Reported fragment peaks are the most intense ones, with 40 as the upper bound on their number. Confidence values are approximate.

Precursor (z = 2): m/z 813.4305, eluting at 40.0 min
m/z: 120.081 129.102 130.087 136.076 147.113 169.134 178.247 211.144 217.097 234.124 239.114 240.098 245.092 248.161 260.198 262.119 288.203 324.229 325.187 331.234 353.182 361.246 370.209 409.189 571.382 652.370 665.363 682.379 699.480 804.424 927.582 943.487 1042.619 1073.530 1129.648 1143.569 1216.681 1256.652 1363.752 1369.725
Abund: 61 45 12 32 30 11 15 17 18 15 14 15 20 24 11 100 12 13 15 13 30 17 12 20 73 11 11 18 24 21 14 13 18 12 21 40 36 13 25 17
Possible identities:
1. QQLLAEYQGYTALK - very high
Elemental formula: C74H116N18O23
Monoisotopic mass: 1624.8461 Da
Error: +0.2 ppm
Share of listed intensity explained: 36%
Backbone bonds with an ion: 8 of 13
Peak labels: 147.113 (y1), 260.198 (y2), 331.234 (y3), 652.370 (y6), 943.487 (y8), 1143.569 (y10), 1256.652 (y11), 1369.725 (y12), 370.209 (b3), 129.102 (y1-H2O), 130.087 (y1-NH3), 239.114 (b2-H2O), 240.098 (b2-NH3), 353.182 (b3-NH3), 665.363 (b6-H2O), 804.424 (parent-H2O²⁺), 136.076 (imm Y)
Probable second peptide in the scan: FNFSSDDIKPILTK (2+, m/z 812.93): 248.161 (y2), 262.119 (b2), 361.246 (y3), 409.189 (b3), 571.382 (y5), 699.480 (y6), 927.582 (y8), 1042.619 (y9), 1129.648 (y10), 1216.681 (y11), 1363.752 (y12)

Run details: Material from Prevotella intermedia ATCC 25611 = DSM 20706 was analysed. The sample: strain: ATCC 25611. Digestion of the proteins employed trypsin. Spectrometer: Orbitrap Fusion Lumos.